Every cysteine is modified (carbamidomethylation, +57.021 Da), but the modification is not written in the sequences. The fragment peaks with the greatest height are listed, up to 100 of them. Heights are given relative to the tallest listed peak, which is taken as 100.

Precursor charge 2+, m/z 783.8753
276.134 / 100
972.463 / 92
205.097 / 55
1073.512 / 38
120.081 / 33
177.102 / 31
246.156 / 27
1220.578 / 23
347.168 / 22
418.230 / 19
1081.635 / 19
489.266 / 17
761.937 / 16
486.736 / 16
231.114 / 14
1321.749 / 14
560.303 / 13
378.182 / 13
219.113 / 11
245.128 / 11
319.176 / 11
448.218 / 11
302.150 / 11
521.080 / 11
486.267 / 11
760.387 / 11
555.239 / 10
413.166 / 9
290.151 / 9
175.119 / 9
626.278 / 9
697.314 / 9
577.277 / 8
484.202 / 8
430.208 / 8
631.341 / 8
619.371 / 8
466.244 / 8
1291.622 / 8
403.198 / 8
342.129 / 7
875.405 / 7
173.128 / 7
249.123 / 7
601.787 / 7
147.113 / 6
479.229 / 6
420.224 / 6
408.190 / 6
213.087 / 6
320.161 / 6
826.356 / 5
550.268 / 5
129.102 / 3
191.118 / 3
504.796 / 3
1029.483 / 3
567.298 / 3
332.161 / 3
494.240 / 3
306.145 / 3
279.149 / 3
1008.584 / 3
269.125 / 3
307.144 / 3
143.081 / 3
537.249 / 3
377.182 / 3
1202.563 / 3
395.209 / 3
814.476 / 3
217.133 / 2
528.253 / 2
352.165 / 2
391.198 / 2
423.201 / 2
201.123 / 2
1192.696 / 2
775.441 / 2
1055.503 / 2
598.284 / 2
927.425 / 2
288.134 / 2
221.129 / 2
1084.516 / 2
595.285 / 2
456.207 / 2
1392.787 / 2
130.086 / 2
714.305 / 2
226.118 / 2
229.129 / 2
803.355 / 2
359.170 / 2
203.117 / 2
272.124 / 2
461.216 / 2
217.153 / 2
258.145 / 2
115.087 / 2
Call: GFAAFTPDEAAAAAEK
Confidence in the match: 99%
Modified residues: none; Formula: C70H103N17O24; Error: -0.1 ppm; Explained intensity: 67%; Cleavages seen: 12 of 15; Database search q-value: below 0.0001; Source protein: Succinate--CoA ligase [ADP-forming] subunit beta (sucC, B8GYZ1); Residues: 22-37; Measured neutral mass: 1565.736 Da
Fragment matches:
- 276.134: b3
- 972.463: y10
- 205.097: b2
- 1073.512: y11
- 120.081: imm(F)
- 177.102: a2
- 347.168: b4
- 418.230: y4
- 489.266: y5
- 486.736: y10^2+
- 231.114: internal-FT-18
- 560.303: y6
- 219.113: internal-FA
- 319.176: a4
- 302.150: internal-AFT-18
- 760.387: y8
- 555.239: internal-PDEAAA
- 413.166: internal-PDEA
- 290.151: internal-FAA
- 577.277: b6-18
- 484.202: internal-PDEAA
- 631.341: y7
- 466.244: a5
- 1291.622: y13
- 342.129: internal-PDE
- 875.405: y9
- 249.123: internal-FT
- 601.787: y12-18^2+
- 147.113: y1
- 213.087: internal-PD
- 320.161: internal-AFT
- 129.102: y1-18
- 191.118: internal-FA-28
- 494.240: b5
- 143.081: internal-AA
- 528.253: y11-18^2+
- 391.198: internal-AAFT
- 1055.503: y11-18
- 221.129: internal-FT-28
- 595.285: b6
- 130.086: y1-17
- 272.124: internal-EAA
- 258.145: y2-18
- 115.087: internal-AA-28
Likely also present: TVERPAVIAAIAEAR, charge 2, m/z 783.95; its peaks: y1 175.119, b2 201.123, y2 246.156, b4 486.267, y8 814.476, b10 1008.584, y11 1081.635, b13 1321.749, b14 1392.787

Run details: This sample is of Caulobacter vibrioides origin. Protein digestion was performed with trypsin. Spectra from Q Exactive Plus, fragmentation method HCD.